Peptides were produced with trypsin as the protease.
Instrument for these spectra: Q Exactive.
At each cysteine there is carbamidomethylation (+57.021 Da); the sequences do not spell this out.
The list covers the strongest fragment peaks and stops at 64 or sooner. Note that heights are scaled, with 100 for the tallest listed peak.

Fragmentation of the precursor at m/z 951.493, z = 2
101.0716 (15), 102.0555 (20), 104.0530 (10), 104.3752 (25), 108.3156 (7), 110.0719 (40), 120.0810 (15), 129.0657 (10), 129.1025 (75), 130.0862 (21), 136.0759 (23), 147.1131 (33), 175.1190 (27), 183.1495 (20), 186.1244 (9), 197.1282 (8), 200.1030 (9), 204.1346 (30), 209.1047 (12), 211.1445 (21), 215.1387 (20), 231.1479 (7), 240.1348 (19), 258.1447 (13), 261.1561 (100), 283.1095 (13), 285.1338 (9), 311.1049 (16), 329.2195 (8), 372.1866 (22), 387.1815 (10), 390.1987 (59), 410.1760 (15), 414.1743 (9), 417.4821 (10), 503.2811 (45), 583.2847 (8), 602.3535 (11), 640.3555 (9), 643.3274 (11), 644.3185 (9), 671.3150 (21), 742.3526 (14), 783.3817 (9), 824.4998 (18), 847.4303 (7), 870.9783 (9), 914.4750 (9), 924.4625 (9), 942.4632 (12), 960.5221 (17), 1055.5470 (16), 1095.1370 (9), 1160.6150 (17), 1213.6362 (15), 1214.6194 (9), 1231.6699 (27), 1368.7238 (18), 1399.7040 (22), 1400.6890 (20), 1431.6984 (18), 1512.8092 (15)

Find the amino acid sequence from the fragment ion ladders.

The precursor's neutral mass is 1900.971 Da, given m/z 951.493 and charge 2+.

y series, C-terminal end first, starting from the mass of water plus a proton (19.018):
y1 147.1131: +128.0953 = K
y2 204.1346: +57.0215 = G
y3 261.1561: +57.0215 = G
y4 390.1987: +129.0426 = E
y5 503.2811: +113.0824 = L/I
y6 602.3535: +99.0724 = V
y8 847.4303: +245.0768 = perhaps M + N (order unknown)
y9 960.5221: +113.0918 = L/I
y(n) 1231.6699: +271.1478 = perhaps D + R (order unknown)
y(n) 1368.7238: +137.0539 = H
Remainder from the last y ion to MH+: 533.25 = an unassigned stretch

b ladder as read from the N-terminus, with a proton (1.007) as the base:
b2 258.1447: +257.1374 = perhaps E + K, or R + T (order unknown)
b3 387.1815: +129.0368 = E
b5 671.3150: +284.1335 = perhaps F + H (order unknown)
b6 742.3526: +71.0376 = A
b8 942.4632: +200.1106 = perhaps L/I + S, or T + V (order unknown)
b9 1055.5470: +113.0838 = L/I
b(n) 1399.7040: +344.1570 = an unassigned stretch

b 387.1815 plus y 1368.7238 differs from the neutral mass plus two protons by 147.08 = F

Putting the steps together: [gap 257.1374]EFHA[gap 200.1106]L[gap 245.0768]VLEGGK. This is not a full sequence. L = Leu or Ile.

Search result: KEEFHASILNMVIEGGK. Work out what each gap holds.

257.1374 Da is KE, whose residues add up to 257.138.
200.1106 Da is SI, whose residues add up to 200.116.
245.0768 Da is NM, whose residues add up to 245.083.
The whole peptide comes to 1900.972 Da, against 1900.971 measured.

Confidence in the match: high
Assigned peaks: 261.1561 y3, 129.1025 y1-H2O, 390.1987 y4, 503.2811 y5, 110.0719 immonium H, 147.1131 y1, 204.1346 y2, 1231.6699 y12, 1399.7040 b12, 372.1866 y4-H2O, 130.0862 y1-NH3, 671.3150 b5, 102.0555 immonium E, 240.1348 b2-H2O, 1368.7238 y13, 960.5221 y9, 1160.6150 y11, 1055.5470 b9, 120.0810 immonium F, 1512.8092 b13, 742.3526 b6, 258.1447 b2, 942.4632 b8, 209.1047 internal-HA, 602.3535 y6, 104.0530 immonium M, 387.1815 b3, 285.1338 internal-FH, 914.4750 a8, 924.4625 b8-H2O, 414.1743 internal-EFH, 186.1244 y2-H2O, 847.4303 y8